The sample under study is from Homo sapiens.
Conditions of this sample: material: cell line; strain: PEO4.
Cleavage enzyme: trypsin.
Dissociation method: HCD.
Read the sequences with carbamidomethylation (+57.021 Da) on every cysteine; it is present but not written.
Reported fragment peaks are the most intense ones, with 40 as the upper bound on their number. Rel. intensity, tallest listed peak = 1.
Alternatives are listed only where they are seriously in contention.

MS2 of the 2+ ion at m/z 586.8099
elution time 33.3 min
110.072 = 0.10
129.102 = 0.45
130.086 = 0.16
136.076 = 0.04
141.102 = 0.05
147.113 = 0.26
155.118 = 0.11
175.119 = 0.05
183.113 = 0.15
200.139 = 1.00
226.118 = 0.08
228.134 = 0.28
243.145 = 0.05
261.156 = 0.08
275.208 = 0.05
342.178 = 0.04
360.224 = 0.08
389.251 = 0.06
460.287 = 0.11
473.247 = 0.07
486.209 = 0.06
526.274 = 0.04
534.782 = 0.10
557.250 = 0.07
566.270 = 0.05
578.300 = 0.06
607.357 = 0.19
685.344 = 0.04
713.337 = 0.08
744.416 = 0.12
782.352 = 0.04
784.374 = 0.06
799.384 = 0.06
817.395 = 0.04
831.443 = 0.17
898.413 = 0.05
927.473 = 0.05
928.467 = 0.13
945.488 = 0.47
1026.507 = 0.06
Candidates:
#1 NINSHFANKK 0.99
PTMs: none
Calculated mass: 1171.6098 Da
Precursor mass error: -3.9 ppm
Backbone bonds with an ion: 8 of 9
Species: Homo sapiens
Order not shown by the fragments: N1-I2
Explained peaks: 147.113 (y1), 275.208 (y2), 389.251 (y3), 460.287 (y4), 607.357 (y5), 744.416 (y6), 831.443 (y7), 945.488 (y8), 473.247 (y8++), 228.134 (b2), 342.178 (b3), 566.270 (b5), 713.337 (b6), 784.374 (b7), 898.413 (b8), 1026.507 (b9), 129.102 (y1-H2O), 130.086 (y1-NH3), 927.473 (y8-H2O), 928.467 (y8-NH3), 200.139 (a2), 685.344 (a6), 578.300 (precursor-NH3++), 243.145 (internal NK), 486.209 (internal NSHF), 110.072 (H immonium)